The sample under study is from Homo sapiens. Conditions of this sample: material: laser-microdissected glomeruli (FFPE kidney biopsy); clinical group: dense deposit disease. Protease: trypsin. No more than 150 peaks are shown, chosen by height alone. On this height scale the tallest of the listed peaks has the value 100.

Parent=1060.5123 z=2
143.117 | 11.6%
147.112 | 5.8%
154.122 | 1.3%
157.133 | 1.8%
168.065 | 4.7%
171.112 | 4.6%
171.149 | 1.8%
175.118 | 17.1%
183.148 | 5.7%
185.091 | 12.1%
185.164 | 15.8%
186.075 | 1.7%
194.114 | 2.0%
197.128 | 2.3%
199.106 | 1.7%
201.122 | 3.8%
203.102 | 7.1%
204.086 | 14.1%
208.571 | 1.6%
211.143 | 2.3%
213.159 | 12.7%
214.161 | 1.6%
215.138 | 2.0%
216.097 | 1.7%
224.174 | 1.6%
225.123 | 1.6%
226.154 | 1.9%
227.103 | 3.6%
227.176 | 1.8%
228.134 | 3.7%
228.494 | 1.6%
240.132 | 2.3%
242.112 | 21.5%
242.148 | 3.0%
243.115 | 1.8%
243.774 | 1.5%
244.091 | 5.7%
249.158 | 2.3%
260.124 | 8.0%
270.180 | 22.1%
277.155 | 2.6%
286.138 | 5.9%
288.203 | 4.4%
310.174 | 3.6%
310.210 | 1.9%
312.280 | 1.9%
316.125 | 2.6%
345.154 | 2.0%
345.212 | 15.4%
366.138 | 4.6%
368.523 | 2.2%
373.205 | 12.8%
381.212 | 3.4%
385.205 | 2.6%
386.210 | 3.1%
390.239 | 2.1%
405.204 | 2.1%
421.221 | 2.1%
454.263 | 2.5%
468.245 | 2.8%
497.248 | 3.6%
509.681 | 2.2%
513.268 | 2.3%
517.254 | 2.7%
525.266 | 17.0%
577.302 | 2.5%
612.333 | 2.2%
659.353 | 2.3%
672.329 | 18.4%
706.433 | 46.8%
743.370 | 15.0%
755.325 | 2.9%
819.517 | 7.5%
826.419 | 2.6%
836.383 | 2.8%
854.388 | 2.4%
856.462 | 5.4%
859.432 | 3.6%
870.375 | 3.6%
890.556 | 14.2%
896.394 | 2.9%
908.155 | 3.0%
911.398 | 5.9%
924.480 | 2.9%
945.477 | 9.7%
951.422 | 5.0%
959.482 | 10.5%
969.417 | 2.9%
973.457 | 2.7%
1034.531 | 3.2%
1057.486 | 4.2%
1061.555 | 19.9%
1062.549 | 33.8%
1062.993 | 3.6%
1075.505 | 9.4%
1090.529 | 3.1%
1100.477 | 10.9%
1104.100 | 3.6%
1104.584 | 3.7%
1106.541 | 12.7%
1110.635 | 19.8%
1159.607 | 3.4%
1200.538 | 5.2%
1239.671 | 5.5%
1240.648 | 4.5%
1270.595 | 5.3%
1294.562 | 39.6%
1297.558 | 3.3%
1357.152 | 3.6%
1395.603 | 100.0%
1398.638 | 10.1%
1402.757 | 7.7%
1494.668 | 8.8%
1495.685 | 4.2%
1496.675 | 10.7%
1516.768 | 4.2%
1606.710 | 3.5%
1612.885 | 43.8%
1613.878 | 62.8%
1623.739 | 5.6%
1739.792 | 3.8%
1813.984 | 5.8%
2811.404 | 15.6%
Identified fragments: y13 at 1395.60 | y12 at 1294.56 | b3 at 270.18 | y6 at 672.33 | y5 at 525.27 | a2 at 185.16 | y7 at 743.37 | b2 at 213.16 | y14 at 1494.67 | internal-GLD at 286.14 | y1 at 147.11 | y10-17 at 1057.49 | b17 at 1739.79 | y2 at 310.17 | y3 at 381.21 | y4 at 468.25 | y9 at 973.46 | y8-18 at 826.42 | internal-VGLD at 385.21 | internal-GSA at 216.10 | b2 isotope at 214.16
Call: IVGLDQVTGM[Dioxidation]TETAFGSAYK
Match probability: 90%
Modified residues: dioxidation on M10
Formula: C92H146N22O33S
Calculated mass: 2119.0143 Da
Intensity explained: 29%
Bonds covered: 13 of 19
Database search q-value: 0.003
Source protein: Myosin-10 (MYH10, P35580)
Species: Homo sapiens
Residues the ladder does not order: I1-V2, L4-Q6, G9-T11, E12-T13